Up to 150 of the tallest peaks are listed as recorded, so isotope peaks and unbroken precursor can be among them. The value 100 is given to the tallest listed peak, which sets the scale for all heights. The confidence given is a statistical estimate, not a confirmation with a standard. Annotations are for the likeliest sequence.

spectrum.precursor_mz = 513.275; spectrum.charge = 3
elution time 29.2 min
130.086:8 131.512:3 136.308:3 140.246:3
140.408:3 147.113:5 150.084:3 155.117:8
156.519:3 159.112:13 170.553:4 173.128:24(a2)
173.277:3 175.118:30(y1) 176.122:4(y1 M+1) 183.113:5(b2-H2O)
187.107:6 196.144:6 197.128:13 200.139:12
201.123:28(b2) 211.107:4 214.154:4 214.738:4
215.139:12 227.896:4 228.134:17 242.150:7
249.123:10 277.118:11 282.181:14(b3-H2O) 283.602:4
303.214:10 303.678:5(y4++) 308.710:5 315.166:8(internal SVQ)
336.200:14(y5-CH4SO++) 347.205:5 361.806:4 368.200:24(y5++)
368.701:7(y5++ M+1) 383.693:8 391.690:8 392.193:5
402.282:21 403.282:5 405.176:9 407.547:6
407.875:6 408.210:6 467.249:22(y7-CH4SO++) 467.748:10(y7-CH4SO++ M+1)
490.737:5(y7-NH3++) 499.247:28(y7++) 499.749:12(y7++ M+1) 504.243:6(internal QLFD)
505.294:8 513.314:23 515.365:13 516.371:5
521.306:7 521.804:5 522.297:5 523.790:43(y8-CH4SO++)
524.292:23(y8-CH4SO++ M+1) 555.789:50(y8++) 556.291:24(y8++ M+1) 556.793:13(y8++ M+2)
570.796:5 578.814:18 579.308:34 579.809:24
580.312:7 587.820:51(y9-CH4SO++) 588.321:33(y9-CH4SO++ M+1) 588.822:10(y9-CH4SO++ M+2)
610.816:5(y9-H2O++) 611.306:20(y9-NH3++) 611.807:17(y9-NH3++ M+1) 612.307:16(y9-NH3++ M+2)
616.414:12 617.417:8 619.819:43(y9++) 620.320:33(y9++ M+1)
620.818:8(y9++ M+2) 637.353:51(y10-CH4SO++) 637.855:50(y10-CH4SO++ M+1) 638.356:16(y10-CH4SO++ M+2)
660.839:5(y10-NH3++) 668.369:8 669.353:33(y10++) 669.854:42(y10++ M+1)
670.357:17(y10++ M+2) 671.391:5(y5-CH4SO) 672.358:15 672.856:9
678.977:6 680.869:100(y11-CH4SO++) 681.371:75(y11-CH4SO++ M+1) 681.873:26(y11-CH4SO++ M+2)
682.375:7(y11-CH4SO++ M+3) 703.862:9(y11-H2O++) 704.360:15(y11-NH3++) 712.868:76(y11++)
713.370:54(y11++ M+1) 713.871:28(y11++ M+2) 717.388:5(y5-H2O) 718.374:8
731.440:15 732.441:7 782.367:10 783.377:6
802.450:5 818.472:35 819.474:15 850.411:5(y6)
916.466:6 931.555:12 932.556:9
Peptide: LSVQLFDEM(+15.99)KRR
Est. probability: 99%
Could also be: n/a
Modifications: oxidation on M9
Chemical formula: C66H112N20O20S
Calculated mass: 1536.8082 Da
Explained intensity: 67%
Backbone bonds with an ion: 9 of 11
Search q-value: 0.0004
Neutral mass: 1536.803 Da
Looks chimeric with: AKFEQLSDTLVKR/3 at m/z 512.29, with b2 at 200.139; y2 at 303.214; b3 at 347.205; y3 at 402.282; y4 at 515.365; y5 at 616.414; y6 at 731.440; y7 at 818.472; y8 at 931.555

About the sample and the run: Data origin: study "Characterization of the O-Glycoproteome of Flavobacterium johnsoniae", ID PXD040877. The sample analysed here came from Flavobacterium johnsoniae UW101. Experimental condition: strain: UW101; extract: SDS-PAGE gel bands, trypsin digest. Digestion was done with trypsin. Recorded on Orbitrap Fusion Lumos.